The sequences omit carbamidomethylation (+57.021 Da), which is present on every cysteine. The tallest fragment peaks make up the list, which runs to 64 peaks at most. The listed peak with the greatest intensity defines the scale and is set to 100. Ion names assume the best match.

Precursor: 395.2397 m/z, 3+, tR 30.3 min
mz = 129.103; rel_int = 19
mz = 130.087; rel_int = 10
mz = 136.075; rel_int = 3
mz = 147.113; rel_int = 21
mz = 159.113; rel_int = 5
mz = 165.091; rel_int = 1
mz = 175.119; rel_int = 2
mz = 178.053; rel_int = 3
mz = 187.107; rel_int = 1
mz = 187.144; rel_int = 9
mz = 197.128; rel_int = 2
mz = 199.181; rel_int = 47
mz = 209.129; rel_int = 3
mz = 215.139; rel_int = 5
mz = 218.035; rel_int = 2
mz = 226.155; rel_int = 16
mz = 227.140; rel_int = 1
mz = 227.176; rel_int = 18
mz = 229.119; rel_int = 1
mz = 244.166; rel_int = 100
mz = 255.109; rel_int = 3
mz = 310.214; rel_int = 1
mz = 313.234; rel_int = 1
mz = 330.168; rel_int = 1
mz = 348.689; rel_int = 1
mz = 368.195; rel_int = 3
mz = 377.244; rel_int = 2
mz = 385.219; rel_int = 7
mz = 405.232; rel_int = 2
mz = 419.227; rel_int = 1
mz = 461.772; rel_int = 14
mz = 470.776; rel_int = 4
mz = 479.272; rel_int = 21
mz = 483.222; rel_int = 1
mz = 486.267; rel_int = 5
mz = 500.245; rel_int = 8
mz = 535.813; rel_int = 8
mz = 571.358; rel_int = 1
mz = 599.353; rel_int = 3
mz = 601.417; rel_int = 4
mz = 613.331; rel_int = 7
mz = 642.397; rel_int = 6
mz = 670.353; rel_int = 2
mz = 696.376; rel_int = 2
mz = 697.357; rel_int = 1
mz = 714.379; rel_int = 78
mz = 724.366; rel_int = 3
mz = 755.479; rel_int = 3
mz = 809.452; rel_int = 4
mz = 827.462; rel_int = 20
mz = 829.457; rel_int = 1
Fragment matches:
y1 147.113
y2 244.166
y8(2+) 479.272
y9(2+) 535.813
b2 227.176
b8(2+) 470.776
y1-18 129.103
y1-17 130.087
y2-18 226.155
y2-17 227.140
b3-18 310.214
b8-18(2+) 461.772
a2 199.181
internal-LT-28 187.144
internal-LT-18 197.128
internal-LT 215.139
internal-ID 229.119
internal-TID 330.168
internal-IDR 385.219
internal-TIDR 486.267
internal-DRLD 500.245
Sequence: LLTIDRLDPK [90%]
Modifications: none | Chemical formula: C53H94N14O16 | Calculated monoisotopic mass: 1182.6972 Da | Share of listed intensity explained: 65% | Backbone bonds with an ion: 4 of 9 | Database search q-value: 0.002 | Source protein: RCR-type E3 ubiquitin transferase (DDB_G0284853, Q54P29) | Location: 654-663 | Organism: Dictyostelium discoideum | Neutral mass: 1182.697 Da | Order taken from the database: T3-D8

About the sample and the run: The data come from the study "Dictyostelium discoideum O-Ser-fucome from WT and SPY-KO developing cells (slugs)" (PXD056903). The sample under study is from Dictyostelium discoideum. Conditions of this sample: strain: AX3; genotype: wild type; treatment: immunoprecipitation with anti-O-Ser-fucose antibody; extract: anti-FOS immunoprecipitate. The proteins underwent trypsin digestion. The spectra come from Q Exactive Plus, and fragmentation was by HCD.